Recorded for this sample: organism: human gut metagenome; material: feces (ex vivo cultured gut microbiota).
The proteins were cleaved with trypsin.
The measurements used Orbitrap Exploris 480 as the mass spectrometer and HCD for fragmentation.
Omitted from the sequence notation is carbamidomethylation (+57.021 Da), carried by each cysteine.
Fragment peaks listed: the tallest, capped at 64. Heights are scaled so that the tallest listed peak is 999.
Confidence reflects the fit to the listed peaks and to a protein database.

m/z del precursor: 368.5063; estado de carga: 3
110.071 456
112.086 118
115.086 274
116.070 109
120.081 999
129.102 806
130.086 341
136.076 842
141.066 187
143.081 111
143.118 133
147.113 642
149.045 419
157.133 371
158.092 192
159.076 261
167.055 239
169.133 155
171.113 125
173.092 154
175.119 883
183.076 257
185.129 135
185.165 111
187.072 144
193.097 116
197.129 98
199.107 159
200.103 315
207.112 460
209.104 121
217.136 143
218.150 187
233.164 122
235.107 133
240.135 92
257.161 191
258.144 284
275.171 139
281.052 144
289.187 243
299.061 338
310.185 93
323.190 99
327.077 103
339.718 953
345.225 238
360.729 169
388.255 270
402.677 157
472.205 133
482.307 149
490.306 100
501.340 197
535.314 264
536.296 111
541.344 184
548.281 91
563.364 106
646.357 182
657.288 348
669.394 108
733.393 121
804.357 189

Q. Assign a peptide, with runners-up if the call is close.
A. LGEFGQCHR
Probability correct: 98%

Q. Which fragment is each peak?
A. y1 at 175.12 | y3 at 472.21 | y5 at 657.29 | y6 at 804.36 | y6²⁺ at 402.68 | b2 at 171.11 | y1-NH3 at 158.09 | a2 at 143.12 | immonium H at 110.07 | immonium R-NH3 at 112.09 | immonium F at 120.08

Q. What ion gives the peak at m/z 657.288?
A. The ion observed at m/z 657.288 is y5. It represents the last 5 residues (GQCHR), charge 1+.

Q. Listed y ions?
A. y1, y3, y5 and y6.

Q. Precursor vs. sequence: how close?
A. Theory gives m/z 368.5065; the error is then -0.7 ppm.